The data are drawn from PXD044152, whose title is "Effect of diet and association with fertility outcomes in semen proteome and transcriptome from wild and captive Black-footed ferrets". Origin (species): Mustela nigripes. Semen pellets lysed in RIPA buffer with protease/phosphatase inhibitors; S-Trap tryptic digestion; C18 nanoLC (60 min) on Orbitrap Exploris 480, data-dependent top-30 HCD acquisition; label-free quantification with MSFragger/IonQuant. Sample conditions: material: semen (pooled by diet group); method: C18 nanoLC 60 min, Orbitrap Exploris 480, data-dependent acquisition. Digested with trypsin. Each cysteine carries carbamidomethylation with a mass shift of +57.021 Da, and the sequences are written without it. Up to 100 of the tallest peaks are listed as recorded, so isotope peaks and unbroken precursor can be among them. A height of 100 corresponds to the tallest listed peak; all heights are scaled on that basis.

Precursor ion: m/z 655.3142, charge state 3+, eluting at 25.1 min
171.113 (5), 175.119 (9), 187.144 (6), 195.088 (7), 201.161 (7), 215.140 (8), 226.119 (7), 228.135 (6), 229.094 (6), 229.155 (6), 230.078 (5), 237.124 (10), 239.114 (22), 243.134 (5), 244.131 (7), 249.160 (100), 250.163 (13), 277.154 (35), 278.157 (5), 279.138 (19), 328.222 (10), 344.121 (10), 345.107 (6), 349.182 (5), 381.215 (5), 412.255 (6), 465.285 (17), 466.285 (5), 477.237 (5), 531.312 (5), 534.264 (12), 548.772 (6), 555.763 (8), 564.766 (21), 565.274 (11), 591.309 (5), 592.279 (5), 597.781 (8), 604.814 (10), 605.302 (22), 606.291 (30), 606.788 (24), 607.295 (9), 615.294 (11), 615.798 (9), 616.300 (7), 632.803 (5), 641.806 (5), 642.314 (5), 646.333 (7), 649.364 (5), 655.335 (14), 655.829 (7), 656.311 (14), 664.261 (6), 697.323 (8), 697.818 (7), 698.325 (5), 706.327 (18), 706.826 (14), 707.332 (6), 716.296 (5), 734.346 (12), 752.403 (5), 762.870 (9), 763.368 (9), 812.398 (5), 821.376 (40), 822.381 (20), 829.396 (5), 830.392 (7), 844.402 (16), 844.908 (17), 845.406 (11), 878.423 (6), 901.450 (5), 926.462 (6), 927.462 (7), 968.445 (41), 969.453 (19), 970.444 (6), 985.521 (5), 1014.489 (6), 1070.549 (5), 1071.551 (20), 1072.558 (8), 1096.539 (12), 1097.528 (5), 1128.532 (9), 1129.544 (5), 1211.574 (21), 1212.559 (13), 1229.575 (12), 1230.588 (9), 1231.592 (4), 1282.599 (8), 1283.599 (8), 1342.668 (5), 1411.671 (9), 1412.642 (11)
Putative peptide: YIYIEADKFSEAGQSSR
How sure: 90%
Explained intensity: 55%; Source protein: Zonadhesin (ZAN, A0A8U0UYF9); Location: 422-438; Precursor neutral mass: 1962.921 Da; Stretches of unproven order: Y1-I2
Fragment matches: 175.12 [y1], 349.18 [y3], 477.24 [y4], 534.26 [y5], 605.30 [y6], 734.35 [y7], 821.38 [y8], 968.45 [y9], 1096.54 [y10], 548.77 [y10(2+)], 1211.57 [y11], 606.29 [y11(2+)], 1282.60 [y12], 641.81 [y12(2+)], 706.33 [y13(2+)], 762.87 [y14(2+)], 844.40 [y15(2+)], 277.15 [b2], 632.80 [y12-H2O(2+)], 697.32 [y13-H2O(2+)], 249.16 [a2], 215.14 [internal IE-CO], 243.13 [internal IE], 244.13 [internal DK], 250.16 [a2 iso1], 278.16 [b2 iso1], 606.79 [y11(2+) iso1], 607.30 [y11(2+) iso2], 642.31 [y12(2+) iso1], 697.82 [y13-H2O(2+) iso1], 698.33 [y13-H2O(2+) iso2], 706.83 [y13(2+) iso1], 707.33 [y13(2+) iso2], 763.37 [y14(2+) iso1], 822.38 [y8 iso1], 844.91 [y15(2+) iso1], 845.41 [y15(2+) iso2], 969.45 [y9 iso1], 1283.60 [y12 iso1]